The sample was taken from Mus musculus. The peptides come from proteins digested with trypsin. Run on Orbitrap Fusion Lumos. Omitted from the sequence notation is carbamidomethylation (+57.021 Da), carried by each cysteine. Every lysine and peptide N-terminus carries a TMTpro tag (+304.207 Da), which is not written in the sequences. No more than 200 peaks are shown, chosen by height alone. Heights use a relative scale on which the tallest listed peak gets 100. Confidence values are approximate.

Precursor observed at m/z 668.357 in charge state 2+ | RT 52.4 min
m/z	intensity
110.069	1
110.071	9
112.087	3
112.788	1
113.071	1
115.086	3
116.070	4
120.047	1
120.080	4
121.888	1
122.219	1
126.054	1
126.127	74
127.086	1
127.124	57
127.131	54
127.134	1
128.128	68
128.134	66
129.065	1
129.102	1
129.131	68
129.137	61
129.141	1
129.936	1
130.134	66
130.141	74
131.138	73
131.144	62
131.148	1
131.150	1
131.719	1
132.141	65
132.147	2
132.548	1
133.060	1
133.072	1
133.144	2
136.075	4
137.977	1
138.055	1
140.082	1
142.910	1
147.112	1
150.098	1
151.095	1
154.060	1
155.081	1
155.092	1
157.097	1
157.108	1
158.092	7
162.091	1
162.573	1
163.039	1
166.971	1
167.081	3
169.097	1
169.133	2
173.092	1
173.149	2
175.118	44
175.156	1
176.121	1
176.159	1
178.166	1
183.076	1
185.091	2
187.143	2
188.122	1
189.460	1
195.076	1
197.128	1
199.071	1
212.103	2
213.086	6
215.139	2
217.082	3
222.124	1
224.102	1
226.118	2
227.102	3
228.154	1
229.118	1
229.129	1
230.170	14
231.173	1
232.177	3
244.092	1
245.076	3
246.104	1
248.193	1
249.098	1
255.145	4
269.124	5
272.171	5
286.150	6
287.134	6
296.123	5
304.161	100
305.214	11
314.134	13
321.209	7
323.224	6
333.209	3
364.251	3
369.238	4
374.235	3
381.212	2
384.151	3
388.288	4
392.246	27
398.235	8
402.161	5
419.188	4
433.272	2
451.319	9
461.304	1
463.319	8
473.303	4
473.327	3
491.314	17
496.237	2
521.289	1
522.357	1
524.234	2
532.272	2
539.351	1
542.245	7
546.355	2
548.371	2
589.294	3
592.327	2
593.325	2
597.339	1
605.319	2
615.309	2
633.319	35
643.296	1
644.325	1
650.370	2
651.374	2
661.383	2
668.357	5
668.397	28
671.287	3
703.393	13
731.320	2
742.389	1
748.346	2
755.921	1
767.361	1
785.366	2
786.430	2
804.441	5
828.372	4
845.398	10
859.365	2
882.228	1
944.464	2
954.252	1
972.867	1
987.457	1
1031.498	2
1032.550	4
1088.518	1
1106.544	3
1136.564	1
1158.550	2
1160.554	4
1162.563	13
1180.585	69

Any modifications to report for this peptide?
No modifications to list.

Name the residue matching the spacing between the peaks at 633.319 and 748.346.
Gap 115.027: aspartate (D), residue mass 115.027.

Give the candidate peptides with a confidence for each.
* SVPDTIDER | 99%

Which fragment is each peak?
R-NH3 immonium	112.087
tag reporter	126.127
tag reporter	127.124
tag reporter	127.131
tag reporter	127.134
tag reporter	128.128
tag reporter	128.134
tag reporter	129.131
tag reporter	129.137
tag reporter	129.141
tag reporter	130.134
tag reporter	130.141
tag reporter	131.138
tag reporter	131.144
tag reporter	131.148
tag reporter	131.150
tag reporter	132.141
tag reporter	132.147
tag reporter	133.144
y1-H2O+	157.108
y1-NH3+	158.092
internal VP-CO	169.133
y1+	175.118
y1+ M+1	176.121
internal PD-CO	185.091
internal TI-CO	187.143
internal VP	197.128
internal DT-H2O	199.071
internal PD	213.086
internal TI	215.139
internal DT	217.082
internal ID	229.118
internal DE	245.076
y2-H2O+	286.150
y2-NH3+	287.134
internal PDT-H2O	296.123
y2+	304.161
whole tag	305.214
internal PDT	314.134
a1+	364.251
b1+	392.246
y3-NH3+	402.161
y3+	419.188
a2+	463.319
b2-H2O+	473.303
b2+	491.314
y4+	532.272
internal PDTID	542.245
y5-H2O+	615.309
y5+	633.319
p++	668.357
internal PDTIDE	671.287
b4+	703.393
y6-NH3+	731.320
y6+	748.346
b5-H2O+	786.430
b5+	804.441
y7-NH3+	828.372
y7+	845.398
y8+	944.464
b7+	1032.550

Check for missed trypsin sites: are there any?
None present.